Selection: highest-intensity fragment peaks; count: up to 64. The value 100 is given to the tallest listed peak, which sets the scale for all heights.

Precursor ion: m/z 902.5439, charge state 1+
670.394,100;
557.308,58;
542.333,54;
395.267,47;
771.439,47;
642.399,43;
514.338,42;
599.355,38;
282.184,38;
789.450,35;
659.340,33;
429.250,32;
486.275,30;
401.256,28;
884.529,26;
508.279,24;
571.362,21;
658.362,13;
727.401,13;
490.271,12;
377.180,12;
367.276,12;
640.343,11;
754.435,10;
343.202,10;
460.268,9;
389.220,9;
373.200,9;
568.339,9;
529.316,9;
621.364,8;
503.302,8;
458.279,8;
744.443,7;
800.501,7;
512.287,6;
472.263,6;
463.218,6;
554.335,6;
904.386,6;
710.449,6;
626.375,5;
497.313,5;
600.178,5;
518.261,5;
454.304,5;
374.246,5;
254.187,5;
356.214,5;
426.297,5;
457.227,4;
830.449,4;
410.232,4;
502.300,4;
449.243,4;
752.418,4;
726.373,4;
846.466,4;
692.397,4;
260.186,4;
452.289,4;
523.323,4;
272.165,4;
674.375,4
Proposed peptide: LPALFGATL - 0.99
Elemental formula: C44H71N9O11
Theoretical neutral mass: 901.5273 Da
Mass error: +10.3 ppm
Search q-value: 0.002
Protein: E3 ubiquitin-protein ligase RNF167 (RNF167, Q9H6Y7)
Species: Homo sapiens
Measured neutral mass: 901.537 Da
Order not shown by the fragments: none
Peak identities: {"b7": 670.394, "internal PALFGA": 557.308, "b5": 542.333, "b4": 395.267, "b8": 771.439, "a7": 642.399, "a5": 514.338, "b6": 599.355, "b3": 282.184, "y8": 789.450, "internal PALF": 429.250, "internal PALFG": 486.275, "prec-H2O": 884.529, "y5": 508.279, "a6": 571.362, "y5-H2O": 490.271, "internal FGAT": 377.180, "a4": 367.276, "y4-H2O": 343.202, "internal ALFG": 389.220, "y6": 621.364, "a3": 254.187, "y7": 692.397}

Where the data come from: The sample derives from Homo sapiens. Sample details: material: pancreatic islets; clinical group: non-diabetic donor; treatment: none (untreated); extract: HLA class I-bound peptides (W6/32 immunoprecipitation). Digestion protocol: none (no protease). Analysis was carried out on timsTOF SCP.